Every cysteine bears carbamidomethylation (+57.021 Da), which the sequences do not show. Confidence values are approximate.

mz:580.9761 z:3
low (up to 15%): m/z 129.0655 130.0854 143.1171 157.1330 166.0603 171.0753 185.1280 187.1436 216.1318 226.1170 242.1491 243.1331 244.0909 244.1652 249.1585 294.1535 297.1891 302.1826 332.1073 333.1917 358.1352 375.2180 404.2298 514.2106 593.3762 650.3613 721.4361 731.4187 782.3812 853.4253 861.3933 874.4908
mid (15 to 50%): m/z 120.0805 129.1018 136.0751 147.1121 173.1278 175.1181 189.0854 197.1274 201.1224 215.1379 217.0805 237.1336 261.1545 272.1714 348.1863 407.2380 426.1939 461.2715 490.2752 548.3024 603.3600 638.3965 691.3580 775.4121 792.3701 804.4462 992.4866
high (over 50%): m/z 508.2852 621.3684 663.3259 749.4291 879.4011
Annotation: 147.1121 (y(1)+); 261.1545 (y(2)+); 348.1863 (y(3)+); 461.2715 (y(4)+); 548.3024 (y(5)+); 663.3259 (y(6)+); 792.3701 (y(7)+); 879.4011 (y(8)+); 992.4866 (y(9)+); 237.1336 (b(2)+); 294.1535 (b(3)+); 407.2380 (b(4)+); 508.2852 (b(5)+); 621.3684 (b(6)+); 749.4291 (b(7)+); 375.2180 (b(7)++); 129.1018 (y(1)-H2O+); 130.0854 (y(1)-NH3+); 861.3933 (y(8)-H2O+); 490.2752 (b(5)-H2O+); 603.3600 (b(6)-H2O+); 302.1826 (b(6)-H2O++); 731.4187 (b(7)-H2O+); 593.3762 (a(6)+); 721.4361 (a(7)+); 173.1278 (internal IS-CO); 187.1436 (internal LT-CO); 189.0854 (internal SE-CO); 197.1274 (internal LT-H2O); 201.1224 (internal IS); 215.1379 (internal LT); 217.0805 (internal SE); 242.1491 (internal LQ); 332.1073 (internal SED)
Peptide: VHGLTLQISEDSLSNK
Match confidence: 99%
Other possibilities: n/a
Modifications: none | Formula: C74H125N21O27 | Error: +0.6 ppm | Protein: Monofunctional C1-tetrahydrofolate synthase, mitochondrial (Mthfd1l, Q3V3R1) | Position in protein: 152-167 | Order not shown by the fragments: V1-H2

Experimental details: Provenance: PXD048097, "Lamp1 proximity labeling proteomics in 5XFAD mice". Material from Mus musculus was analysed. Sample details: treatment: proximity labeling with Lamp1 bait. Digest: trypsin. Instrument and fragmentation method: Q Exactive, HCD.